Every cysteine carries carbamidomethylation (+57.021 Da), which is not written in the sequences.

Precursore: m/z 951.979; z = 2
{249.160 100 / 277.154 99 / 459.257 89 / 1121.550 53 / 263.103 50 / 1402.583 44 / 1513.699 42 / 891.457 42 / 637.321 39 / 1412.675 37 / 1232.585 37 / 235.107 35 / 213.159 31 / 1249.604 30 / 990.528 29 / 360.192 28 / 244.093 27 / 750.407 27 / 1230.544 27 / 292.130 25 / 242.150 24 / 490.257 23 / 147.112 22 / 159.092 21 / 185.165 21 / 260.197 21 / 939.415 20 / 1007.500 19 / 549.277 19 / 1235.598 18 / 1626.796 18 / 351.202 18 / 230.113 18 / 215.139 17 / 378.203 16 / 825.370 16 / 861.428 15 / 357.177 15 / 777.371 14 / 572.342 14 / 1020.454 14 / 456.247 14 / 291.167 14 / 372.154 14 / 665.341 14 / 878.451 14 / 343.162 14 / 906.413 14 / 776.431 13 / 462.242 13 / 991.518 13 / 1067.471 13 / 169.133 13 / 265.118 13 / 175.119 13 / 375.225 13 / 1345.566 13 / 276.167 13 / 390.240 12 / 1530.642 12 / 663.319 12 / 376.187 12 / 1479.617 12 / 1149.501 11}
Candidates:
1) LYLTYQNEQLFDDLK	0.99
Modified residues: none; Molecular formula: C88H131N19O28; Theoretical neutral mass: 1901.9411 Da; Explained intensity: 44%; Cleavages seen: 13 of 14
Identified fragments: 147.11 -> y1, 260.20 -> y2, 375.23 -> y3, 490.26 -> y4, 637.32 -> y5, 750.41 -> y6, 878.45 -> y7, 1007.50 -> y8, 1121.55 -> y9, 1249.60 -> y10, 1412.68 -> y11, 1513.70 -> y12, 1626.80 -> y13, 277.15 -> b2, 390.24 -> b3, 861.43 -> y7-NH3, 1232.59 -> y10-NH3, 249.16 -> a2, 360.19 -> int YLT-H2O, 372.15 -> int QNE, 376.19 -> int LFD, 378.20 -> int YLT

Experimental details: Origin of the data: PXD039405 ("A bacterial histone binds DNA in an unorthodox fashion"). Recorded for this sample: organism: Bdellovibrio bacteriovorus; material: cells; extract: whole cell extract; method: Q Exactive, HCD, 120 min gradient. Enzyme: trypsin. How were the ions fragmented? By HCD.